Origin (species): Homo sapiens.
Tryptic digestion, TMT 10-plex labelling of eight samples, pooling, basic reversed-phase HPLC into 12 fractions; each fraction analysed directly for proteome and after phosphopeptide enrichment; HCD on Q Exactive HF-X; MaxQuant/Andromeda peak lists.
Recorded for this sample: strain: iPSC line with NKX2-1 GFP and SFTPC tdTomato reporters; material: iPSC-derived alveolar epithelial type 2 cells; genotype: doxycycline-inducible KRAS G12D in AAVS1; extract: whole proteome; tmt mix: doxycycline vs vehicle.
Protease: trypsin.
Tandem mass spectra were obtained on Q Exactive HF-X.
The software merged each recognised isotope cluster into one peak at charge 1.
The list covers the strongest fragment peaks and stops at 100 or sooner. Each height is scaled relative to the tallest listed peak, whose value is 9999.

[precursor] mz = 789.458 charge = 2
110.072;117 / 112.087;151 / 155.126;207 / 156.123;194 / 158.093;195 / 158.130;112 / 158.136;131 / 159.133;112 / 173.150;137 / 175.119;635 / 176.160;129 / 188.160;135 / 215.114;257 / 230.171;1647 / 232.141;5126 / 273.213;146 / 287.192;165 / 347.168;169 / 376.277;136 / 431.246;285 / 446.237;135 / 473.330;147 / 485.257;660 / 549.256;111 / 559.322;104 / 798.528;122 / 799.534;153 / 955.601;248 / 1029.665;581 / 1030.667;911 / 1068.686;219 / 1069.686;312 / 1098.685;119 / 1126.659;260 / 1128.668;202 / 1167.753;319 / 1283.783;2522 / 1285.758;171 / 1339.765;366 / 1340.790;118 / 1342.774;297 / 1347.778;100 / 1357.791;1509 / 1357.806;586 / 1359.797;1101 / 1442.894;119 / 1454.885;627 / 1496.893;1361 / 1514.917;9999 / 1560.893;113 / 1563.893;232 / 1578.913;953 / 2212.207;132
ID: [TMT6plex]-GM[Oxidation]DK[TMT6plex]LIVDGR
Assignment confidence: 99%
Could also be: none
Modifications: a TMT 6/10/11-plex tag on the N-terminus, oxidation on M2 and a TMT 6/10/11-plex tag on K4
Formula: C62[13C]8H122N16[15N]2O20S
Share of listed intensity explained: 31%
Bond coverage: 7 of 9
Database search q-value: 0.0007
Source protein: T-complex protein 1 subunit eta (CCT7, Q99832)
Measured neutral mass: 1576.901 Da
Peak labels:
| m/z | ion |
|---|---|
| 112.087 | imm(R-NH3) |
| 158.093 | y1-NH3 |
| 175.119 | y1 |
| 215.114 | y2-NH3 |
| 230.171 | cleaved tag |
| 232.141 | y2 |
| 287.192 | b1 |
| 347.168 | y3 |
| 446.237 | y4 |
| 485.257 | b3-CH4SO |
| 549.256 | b3 |
| 559.322 | y5 |
| 955.601 | b5-CH4SO |
| 1029.665 | y7 |
| 1068.686 | b6-CH4SO |
| 1167.753 | b7-CH4SO |